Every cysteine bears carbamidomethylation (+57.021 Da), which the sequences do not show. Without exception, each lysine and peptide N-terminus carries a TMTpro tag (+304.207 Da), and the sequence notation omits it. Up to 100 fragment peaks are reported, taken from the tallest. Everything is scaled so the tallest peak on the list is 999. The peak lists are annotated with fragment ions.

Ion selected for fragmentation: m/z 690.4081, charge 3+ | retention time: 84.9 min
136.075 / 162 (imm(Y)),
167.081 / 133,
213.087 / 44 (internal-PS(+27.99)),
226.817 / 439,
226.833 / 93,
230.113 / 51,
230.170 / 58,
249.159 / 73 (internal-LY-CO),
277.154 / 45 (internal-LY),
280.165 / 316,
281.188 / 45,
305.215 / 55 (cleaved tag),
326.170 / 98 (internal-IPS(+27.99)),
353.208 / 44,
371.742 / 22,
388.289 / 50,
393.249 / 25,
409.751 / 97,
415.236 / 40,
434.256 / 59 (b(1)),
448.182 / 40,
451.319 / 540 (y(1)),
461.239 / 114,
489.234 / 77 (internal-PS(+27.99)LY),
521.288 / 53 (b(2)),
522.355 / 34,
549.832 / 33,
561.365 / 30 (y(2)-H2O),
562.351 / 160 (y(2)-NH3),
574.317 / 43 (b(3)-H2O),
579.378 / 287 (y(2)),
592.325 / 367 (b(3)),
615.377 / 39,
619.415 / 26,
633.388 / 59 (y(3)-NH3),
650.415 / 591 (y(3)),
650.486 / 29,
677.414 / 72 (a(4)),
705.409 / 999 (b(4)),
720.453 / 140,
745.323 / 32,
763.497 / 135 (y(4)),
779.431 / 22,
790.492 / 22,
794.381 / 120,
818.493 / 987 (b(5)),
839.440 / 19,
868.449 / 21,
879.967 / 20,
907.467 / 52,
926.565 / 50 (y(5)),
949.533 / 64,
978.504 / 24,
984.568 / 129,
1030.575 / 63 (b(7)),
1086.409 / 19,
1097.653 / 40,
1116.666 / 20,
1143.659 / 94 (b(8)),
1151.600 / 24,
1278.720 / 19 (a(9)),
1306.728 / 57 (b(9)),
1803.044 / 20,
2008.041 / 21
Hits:
1. ESAIIPS(+27.99)LYIAQK - 85%
Modifications: formylation on S7 | Formula: C83[13C]14H159N17[15N]4O27 | Calculated monoisotopic mass: 2068.2065 Da | Mass error: -2.0 ppm | Share of listed intensity explained: 67% | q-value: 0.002 | Protein match: NADH dehydrogenase I chain E (nuoE, Q6MIR6) | Position in protein: 25-37 | Species: Bdellovibrio bacteriovorus | Neutral mass: 2068.202 Da

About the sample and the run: Protease used: trypsin. Data were collected on Orbitrap Fusion Lumos.